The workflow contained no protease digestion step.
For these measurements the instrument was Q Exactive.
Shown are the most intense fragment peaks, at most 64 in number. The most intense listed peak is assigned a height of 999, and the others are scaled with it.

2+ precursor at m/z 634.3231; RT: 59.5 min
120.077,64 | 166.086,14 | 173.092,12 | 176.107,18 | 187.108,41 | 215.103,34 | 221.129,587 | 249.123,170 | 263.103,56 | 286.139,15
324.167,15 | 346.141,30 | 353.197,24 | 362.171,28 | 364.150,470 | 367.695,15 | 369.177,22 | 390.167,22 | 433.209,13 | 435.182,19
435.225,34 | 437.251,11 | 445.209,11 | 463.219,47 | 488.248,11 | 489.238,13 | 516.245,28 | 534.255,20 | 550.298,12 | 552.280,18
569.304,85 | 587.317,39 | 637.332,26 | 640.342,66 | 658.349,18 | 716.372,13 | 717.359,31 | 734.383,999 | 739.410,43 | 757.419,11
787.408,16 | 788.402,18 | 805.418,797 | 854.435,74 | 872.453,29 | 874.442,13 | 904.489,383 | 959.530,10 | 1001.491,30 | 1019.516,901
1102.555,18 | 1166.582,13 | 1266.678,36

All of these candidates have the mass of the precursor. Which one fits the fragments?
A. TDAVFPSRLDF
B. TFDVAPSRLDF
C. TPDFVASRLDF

Which one? B, TFDVAPSRLDF. The b and y ion matches total 9 for A, 15 for B and 6 for C.

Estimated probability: 0.99
Annotated peaks: {"166.086": "y1+ +F", "550.298": "y4+ +RLD", "637.332": "y5+ +S", "734.383": "y6+ +P", "367.695": "y6++", "805.418": "y7+ +A", "904.489": "y8+ +V", "1019.516": "y9+ +D", "1166.582": "y10+ +F", "249.123": "b2+ +TF", "364.150": "b3+ +D", "463.219": "b4+ +V", "534.255": "b5+ +A", "874.442": "b8+ +PSR", "1102.555": "b10+ +LD", "263.103": "y2-H2O+", "716.372": "y6-H2O+", "717.359": "y6-NH3+", "787.408": "y7-H2O+", "346.141": "b3-H2O+", "445.209": "b4-H2O+", "516.245": "b5-H2O+", "221.129": "a2+", "435.225": "a4+", "187.108": "int DV-CO", "215.103": "int DV", "286.139": "int DVA", "362.171": "int FDV", "433.209": "int FDVA", "569.304": "int PSRLD"}